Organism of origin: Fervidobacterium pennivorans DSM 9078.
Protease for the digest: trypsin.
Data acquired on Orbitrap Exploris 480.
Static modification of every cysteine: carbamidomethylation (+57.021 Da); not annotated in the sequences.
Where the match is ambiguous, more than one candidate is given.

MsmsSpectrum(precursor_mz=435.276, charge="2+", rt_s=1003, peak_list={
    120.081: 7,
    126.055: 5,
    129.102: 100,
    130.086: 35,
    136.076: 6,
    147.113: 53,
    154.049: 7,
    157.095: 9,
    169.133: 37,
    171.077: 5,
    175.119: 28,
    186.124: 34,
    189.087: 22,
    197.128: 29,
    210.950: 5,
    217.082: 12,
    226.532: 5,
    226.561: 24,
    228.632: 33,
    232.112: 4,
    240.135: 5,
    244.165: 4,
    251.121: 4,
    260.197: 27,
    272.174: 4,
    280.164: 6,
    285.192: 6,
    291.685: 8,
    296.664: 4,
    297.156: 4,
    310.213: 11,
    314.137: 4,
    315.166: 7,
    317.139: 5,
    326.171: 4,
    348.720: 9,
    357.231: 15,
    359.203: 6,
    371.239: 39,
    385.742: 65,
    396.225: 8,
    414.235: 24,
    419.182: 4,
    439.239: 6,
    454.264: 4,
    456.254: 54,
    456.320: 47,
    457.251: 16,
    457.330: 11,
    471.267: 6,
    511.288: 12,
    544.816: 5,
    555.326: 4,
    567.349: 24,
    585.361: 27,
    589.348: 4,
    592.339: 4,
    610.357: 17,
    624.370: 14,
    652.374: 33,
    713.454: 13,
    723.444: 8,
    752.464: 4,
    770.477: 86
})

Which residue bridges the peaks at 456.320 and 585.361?
gap=129.041; residue=glutamate (E); residue mass=129.043

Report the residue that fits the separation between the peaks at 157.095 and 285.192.
The observed gap, 128.097, agrees with the residue mass of lysine (K), 128.095.

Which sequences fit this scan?
VGKEPVLK (99%)

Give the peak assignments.
147.113,y1 +K
260.197,y2 +L
456.320,y4 +PV
585.361,y5 +E
713.454,y6 +K
357.231,y6++
770.477,y7 +G
385.742,y7++
157.095,b2 +VG
285.192,b3 +K
414.235,b4 +E
511.288,b5 +P
610.357,b6 +V
723.444,b7 +L
130.086,y1-NH3
567.349,y5-H2O
348.720,y6-NH3++
752.464,y7-H2O
396.225,b4-H2O
592.339,b6-H2O
129.102,a2
169.133,internal PV-CO
186.124,internal GK
197.128,internal PV
297.156,internal GKE-H2O
310.213,internal PVL
315.166,internal GKE
326.171,internal EPV
454.264,internal KEPV